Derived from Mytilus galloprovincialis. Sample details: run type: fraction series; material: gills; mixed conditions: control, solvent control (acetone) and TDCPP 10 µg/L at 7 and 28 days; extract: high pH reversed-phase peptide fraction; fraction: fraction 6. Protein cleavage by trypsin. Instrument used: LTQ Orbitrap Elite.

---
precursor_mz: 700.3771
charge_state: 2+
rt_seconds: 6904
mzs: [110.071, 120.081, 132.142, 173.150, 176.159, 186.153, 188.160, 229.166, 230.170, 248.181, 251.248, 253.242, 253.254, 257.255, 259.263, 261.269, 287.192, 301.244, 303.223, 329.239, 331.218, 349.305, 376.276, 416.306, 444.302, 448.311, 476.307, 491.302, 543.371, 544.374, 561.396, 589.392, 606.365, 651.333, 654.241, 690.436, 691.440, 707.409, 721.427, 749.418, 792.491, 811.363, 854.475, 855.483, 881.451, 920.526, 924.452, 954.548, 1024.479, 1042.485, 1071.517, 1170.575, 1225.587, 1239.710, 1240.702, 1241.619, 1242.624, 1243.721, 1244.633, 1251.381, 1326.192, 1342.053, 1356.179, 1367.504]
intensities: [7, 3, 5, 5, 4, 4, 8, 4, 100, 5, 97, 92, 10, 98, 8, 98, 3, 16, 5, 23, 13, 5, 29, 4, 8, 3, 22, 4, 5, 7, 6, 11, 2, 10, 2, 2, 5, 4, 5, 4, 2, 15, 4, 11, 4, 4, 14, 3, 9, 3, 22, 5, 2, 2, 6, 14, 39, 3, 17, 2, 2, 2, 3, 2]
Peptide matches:
1) (+229.16)-VFLC(+57.02)C(+57.02)DK(+229.16) (confidence 99%)
Share of listed intensity explained: 32%
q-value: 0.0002
Source protein: non-specific serine/threonine protein kinase (MGAL_10B009719, A0A8B6DTD9)
Measured neutral mass: 1398.740 Da
Annotation: 376.276 (y1); 491.302 (y2); 651.333 (y3); 811.363 (y4); 924.452 (y5); 1071.517 (y6); 329.239 (b1); 476.307 (b2); 589.392 (b3); 749.418 (b4); 1024.479 (b6); 301.244 (a1); 448.311 (a2); 561.396 (a3); 721.427 (a4); 120.081 (immonium F); 230.170 (tag ion)
Apparently also in the isolation window: (+229.16)-TIVFTETK(+229.16)/2 at m/z 698.93, with 444.302 (b2); 543.371 (b3); 606.365 (y3); 690.436 (b4); 707.409 (y4); 920.526 (b6)